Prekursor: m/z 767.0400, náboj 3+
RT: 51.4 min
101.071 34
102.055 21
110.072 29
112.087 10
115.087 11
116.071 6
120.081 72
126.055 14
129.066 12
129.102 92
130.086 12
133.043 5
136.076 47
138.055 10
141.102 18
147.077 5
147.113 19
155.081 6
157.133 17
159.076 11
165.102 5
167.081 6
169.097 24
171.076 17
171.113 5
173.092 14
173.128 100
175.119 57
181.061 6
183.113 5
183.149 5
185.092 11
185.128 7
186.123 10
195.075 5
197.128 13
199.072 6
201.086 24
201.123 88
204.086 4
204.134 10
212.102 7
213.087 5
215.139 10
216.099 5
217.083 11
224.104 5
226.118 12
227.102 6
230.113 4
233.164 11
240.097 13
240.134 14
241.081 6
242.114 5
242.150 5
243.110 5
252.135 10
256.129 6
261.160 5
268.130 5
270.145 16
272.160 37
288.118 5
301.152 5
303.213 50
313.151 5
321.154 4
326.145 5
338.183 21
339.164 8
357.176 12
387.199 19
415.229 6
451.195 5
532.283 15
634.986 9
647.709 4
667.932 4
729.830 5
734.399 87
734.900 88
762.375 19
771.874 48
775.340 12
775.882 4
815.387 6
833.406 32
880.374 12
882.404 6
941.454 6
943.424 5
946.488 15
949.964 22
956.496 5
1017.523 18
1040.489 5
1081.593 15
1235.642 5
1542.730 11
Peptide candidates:
1. SLAEPATSPGGNAEALATEGGDKR [good]
Modified residues: none | Chemical formula: C94H155N29O38 | Theoretical neutral mass: 2298.1088 Da | Mass error: -4.6 ppm | Intensity explained: 38% | Bond coverage: 12 of 23 | Organism: Homo sapiens
Peaks accounted for: immonium E 102.06; immonium R-NH3 112.09; a2 173.13; y1 175.12; b2-H2O 183.11; b2 201.12; int. PGG 212.10; int. SPG-H2O 224.10; int. SPG 242.11; int. GNA 243.11; int. PAT-H2O 252.14; int. PAT 270.15; b3 272.16; int. TEG 288.12; int. GDK 301.15; y2 303.21; int. PGGN 326.15; int. PATS 357.18; y5 532.28; y7 762.38; y16++ 771.87; y17++ 815.39; y8 833.41; y20-NH3++ 941.45; y9 946.49; y20++ 949.96; y10 1017.52; y16 1542.73

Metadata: Organism of origin: Homo sapiens. Sample details: material: peripheral blood mononuclear cells; treatment: inflammatory stimulation plus dexamethasone; extract: nuclear proteins; method: Q Exactive LC-MS/MS. Proteins were proteolysed with trypsin. Fragmentation = HCD.